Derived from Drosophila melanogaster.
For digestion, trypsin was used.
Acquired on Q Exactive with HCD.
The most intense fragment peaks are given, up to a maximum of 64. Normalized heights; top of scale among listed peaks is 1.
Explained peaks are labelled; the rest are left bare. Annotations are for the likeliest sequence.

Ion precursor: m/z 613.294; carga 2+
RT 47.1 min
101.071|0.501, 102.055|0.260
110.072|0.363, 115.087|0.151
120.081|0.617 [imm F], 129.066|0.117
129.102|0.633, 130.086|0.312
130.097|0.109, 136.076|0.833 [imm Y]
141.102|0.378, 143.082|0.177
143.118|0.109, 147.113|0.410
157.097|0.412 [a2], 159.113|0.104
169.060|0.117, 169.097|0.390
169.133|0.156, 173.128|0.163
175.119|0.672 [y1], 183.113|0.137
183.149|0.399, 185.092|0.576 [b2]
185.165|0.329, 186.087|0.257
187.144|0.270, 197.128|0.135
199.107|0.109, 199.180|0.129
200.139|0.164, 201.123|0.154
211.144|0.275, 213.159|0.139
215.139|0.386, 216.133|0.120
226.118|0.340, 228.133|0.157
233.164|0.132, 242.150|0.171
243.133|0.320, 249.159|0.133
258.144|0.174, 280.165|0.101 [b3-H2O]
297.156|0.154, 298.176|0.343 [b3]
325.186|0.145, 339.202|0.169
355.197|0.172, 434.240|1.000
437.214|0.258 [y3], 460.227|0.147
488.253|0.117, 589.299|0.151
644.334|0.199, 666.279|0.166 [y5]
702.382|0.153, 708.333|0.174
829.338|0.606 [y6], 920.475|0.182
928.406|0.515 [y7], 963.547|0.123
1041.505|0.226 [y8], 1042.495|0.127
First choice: SPIVYNDFDR 99%
Theoretical neutral mass: 1224.5775 Da
Share of listed intensity explained: 31%
Cleavages seen: 6 of 9
Protein: LD45758p (MICAL-like, Q9VU34)
Residues: 732-741
Protein's organism: Drosophila melanogaster
Residues the ladder does not order: S1-P2, N6-D7, F8-D9